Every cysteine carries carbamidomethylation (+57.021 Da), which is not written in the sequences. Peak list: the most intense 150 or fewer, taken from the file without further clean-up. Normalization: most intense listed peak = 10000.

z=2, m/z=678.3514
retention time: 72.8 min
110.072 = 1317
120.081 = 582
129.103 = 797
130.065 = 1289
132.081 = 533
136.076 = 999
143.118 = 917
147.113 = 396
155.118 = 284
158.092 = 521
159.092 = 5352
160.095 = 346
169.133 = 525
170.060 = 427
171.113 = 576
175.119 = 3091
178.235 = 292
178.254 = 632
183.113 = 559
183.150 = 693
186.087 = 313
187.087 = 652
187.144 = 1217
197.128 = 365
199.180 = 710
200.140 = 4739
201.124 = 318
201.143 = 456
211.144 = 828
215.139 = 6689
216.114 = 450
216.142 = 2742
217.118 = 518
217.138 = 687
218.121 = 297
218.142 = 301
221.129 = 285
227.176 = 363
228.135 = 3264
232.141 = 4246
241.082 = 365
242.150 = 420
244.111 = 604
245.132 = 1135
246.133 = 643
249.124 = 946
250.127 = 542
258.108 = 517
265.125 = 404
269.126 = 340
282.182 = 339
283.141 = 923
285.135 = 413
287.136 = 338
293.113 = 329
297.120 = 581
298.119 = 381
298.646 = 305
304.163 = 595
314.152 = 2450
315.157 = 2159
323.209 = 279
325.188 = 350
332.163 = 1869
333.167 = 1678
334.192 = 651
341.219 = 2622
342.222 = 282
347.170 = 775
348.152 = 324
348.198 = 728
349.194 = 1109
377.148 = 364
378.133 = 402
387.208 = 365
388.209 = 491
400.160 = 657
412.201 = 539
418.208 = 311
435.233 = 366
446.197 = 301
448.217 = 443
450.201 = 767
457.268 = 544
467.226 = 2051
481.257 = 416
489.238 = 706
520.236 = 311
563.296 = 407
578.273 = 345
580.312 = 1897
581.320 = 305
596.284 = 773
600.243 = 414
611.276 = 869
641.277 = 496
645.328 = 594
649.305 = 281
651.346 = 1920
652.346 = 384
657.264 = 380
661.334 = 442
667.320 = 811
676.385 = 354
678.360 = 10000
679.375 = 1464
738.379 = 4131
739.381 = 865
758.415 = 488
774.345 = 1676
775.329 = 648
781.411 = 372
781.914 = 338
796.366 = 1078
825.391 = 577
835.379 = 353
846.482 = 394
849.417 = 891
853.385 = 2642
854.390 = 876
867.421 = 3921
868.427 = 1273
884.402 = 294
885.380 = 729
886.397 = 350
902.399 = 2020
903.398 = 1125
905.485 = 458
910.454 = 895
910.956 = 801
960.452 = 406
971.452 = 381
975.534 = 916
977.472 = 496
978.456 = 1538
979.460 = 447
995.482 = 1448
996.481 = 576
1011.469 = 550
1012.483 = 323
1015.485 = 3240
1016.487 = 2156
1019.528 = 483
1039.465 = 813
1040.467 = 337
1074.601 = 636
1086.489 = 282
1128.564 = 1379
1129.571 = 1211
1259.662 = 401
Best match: NLIIQYYTDGR - 99%
Modified residues: none
Theoretical neutral mass: 1354.6881 Da
Precursor mass error: +0.1 ppm
Bonds covered: 9 of 10
Peak identities: [(136.076, "imm. Y"), (158.092, "y1-NH3"), (175.119, "y1"), (200.140, "a2"), (201.143, "a2 iso1"), (228.135, "b2"), (232.141, "y2"), (323.209, "b3-H2O"), (341.219, "b3"), (342.222, "b3 iso1"), (347.170, "y3"), (448.217, "y4"), (611.276, "y5"), (774.345, "y6"), (884.402, "y7-H2O"), (885.380, "y7-NH3"), (902.399, "y7"), (903.398, "y7 iso1"), (1015.485, "y8"), (1016.487, "y8 iso1"), (1128.564, "y9"), (1129.571, "y9 iso1")]

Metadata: Organism of origin: Moorella thermoacetica ATCC 39073. Experimental condition: strain: ATCC 39073. Enzyme used for proteolysis: trypsin. Acquired on Orbitrap Fusion Lumos with HCD.